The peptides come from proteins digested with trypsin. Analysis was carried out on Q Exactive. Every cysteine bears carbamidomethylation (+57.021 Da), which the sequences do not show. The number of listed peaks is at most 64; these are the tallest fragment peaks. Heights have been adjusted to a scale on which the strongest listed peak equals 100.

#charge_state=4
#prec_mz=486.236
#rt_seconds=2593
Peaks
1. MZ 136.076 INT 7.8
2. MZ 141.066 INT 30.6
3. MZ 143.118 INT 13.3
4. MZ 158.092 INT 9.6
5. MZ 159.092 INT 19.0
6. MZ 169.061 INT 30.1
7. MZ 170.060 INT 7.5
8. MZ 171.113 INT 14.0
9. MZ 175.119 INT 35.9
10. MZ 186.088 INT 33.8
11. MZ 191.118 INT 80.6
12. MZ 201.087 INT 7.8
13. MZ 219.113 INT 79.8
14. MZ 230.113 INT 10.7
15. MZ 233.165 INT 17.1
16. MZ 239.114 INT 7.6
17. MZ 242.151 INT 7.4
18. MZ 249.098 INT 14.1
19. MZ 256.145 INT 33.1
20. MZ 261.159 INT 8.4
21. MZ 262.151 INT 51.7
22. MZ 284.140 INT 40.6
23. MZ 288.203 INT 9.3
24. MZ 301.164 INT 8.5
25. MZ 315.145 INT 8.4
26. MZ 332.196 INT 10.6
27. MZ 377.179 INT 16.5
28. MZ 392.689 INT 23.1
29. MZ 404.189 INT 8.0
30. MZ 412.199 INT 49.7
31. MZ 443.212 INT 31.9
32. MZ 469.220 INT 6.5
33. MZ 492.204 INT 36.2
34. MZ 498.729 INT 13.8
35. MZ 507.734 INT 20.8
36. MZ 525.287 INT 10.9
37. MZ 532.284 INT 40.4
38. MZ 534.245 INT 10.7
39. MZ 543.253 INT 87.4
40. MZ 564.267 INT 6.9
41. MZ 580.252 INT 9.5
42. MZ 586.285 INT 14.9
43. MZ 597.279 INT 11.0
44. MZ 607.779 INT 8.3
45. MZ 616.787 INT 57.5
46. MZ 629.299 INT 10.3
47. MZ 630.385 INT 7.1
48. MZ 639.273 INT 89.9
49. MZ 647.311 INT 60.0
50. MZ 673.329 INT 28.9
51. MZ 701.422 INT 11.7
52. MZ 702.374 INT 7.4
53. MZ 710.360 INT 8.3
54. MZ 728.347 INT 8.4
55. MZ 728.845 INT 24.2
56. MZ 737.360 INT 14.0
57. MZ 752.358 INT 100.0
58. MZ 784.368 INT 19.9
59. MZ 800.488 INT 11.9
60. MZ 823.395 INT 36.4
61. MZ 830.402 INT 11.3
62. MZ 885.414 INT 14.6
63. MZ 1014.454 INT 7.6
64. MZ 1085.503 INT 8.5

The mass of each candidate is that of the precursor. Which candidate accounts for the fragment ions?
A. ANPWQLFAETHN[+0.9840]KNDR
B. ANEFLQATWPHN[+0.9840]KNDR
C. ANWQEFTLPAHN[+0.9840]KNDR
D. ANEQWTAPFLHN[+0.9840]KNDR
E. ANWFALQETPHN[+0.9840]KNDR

Option: A; peptide: ANPWQLFAETHN[+0.9840]KNDR. Matching b and y ions: 21 for A, 10 for B, 8 for C, 9 for D and 8 for E.

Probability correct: 98%
Ion assignments:
  158.09 a2+
  159.09 imm. W
  169.06 b2-NH3+
  175.12 y1+
  186.09 b2+
  191.12 internal FA-CO
  201.09 internal AE
  219.11 internal FA
  233.17 internal LF-CO
  239.11 internal TH
  242.15 internal QL
  256.15 internal PW-CO
  261.16 internal LF
  284.14 internal PW
  315.15 internal WQ
  332.20 internal LFA
  392.69 y6++
  404.19 y3+
  412.20 internal PWQ
  443.21 y7++
  469.22 b4+
  498.73 y8-H2O++
  507.73 y8++
  525.29 internal PWQL
  532.28 y4+
  534.25 y9-H2O++
  543.25 y9++
  580.25 b5-NH3+
  586.29 y14+++
  597.28 b5+
  607.78 y10-H2O++
  616.79 y10++
  629.30 y5-H2O+
  647.31 y5+
  673.33 y11++
  710.36 b6+
  728.35 y12-H2O++
  728.85 y12-NH3++
  737.36 y12++
  784.37 y6+
  830.40 y13++
  885.41 y7+
  1014.45 y8+
  1085.50 y9+